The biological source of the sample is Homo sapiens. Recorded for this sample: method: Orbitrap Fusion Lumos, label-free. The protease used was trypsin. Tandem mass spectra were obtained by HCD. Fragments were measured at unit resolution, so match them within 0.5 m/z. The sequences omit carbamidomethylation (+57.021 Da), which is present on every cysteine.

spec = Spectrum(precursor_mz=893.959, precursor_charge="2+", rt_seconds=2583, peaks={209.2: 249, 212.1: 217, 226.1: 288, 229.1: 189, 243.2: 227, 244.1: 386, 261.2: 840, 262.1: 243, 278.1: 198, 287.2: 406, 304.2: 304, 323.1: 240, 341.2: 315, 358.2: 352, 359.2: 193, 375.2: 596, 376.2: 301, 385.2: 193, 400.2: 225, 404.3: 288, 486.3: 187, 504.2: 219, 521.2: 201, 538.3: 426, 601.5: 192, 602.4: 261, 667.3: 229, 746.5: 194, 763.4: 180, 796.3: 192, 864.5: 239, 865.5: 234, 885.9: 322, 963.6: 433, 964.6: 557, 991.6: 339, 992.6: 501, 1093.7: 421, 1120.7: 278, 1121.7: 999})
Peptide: FRLALGSFVEEYNNK (confidence 99%)
Calculated monoisotopic mass: 1785.9050 Da | Matched intensity: 42% | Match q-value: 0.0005 | Protein: DDB1- and CUL4-associated factor 7 (DCAF7, P61962) | Location: 32-46 | Protein's organism: Homo sapiens | Observed mass: 1785.903 Da | Residues the ladder does not order: F1-R2, L3-L5, G6-V9, N14-K15
Assignments: 243.2 [y_2-H2O+] | 244.1 [y_2-NH3+] | 261.2 [y_2+] | 287.2 [b_2-NH3+] | 304.2 [b_2+] | 358.2 [y_3-NH3+] | 375.2 [y_3+] | 400.2 [b_3-NH3+] | 521.2 [y_4-NH3+] | 538.3 [y_4+] | 601.5 [b_5+] | 667.3 [y_5+] | 796.3 [y_6+] | 864.5 [a_8+] | 991.6 [b_9+] | 1120.7 [b_10+]